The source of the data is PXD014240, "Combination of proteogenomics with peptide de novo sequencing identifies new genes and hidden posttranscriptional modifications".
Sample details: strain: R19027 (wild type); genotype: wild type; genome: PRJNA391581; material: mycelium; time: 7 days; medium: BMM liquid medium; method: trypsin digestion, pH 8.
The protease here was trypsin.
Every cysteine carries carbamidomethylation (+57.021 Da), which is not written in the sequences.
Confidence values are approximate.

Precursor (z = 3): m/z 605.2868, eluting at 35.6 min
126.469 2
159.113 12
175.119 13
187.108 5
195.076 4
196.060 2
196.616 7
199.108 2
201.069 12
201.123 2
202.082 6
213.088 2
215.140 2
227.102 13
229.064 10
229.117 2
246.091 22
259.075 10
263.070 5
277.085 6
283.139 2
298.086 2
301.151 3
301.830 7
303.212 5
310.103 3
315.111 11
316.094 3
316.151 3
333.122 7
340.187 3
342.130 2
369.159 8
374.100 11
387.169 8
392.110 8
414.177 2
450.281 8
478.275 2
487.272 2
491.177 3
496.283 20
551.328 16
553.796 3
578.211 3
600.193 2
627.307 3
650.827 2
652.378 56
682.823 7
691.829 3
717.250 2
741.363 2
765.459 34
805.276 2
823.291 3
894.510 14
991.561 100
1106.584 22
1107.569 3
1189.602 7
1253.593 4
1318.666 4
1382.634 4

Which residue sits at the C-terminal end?
Arginine, R.

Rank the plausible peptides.
* MNSVEM[Oxidation]DPEITTFKR, probability 99%

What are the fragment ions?
991.561: y8
652.378: y5
765.459: y6
246.091: b2
1106.584: y9
496.283: y8^2
551.328: y4
894.510: y7
227.102: internal-PE
175.119: y1
159.113: internal-SV-CO
315.111: b3-H2O
374.100: internal-EM[Oxidation]D-H2O
259.075: internal-EM[Oxidation]-H2O
229.064: b2-NH3
450.281: y3
392.110: internal-EM[Oxidation]D
333.122: b3
682.823: y11-H2O^2
202.082: internal-NS
277.085: internal-EM[Oxidation]
263.070: internal-M[Oxidation]D
187.108: internal-SV
303.212: y2
1318.666: y11-CH4SO
691.829: y11^2
823.291: b7
553.796: y9^2
491.177: internal-VEM[Oxidation]D
301.151: internal-NSV
316.094: b3-NH3
316.151: internal-SVE
627.307: y10^2
340.187: internal-PEI
805.276: b7-H2O
199.108: internal-PE-CO
229.117: internal-VE
201.123: internal-VE-CO
487.272: y8-H2O^2
414.177: b4-H2O
342.130: internal-DPE
213.088: internal-DP
215.140: internal-IT
283.139: internal-NSV-H2O
741.363: y12^2

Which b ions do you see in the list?
b2, b3 and b7.

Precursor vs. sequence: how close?
The expected m/z is 605.2868, making the error 0.0 ppm.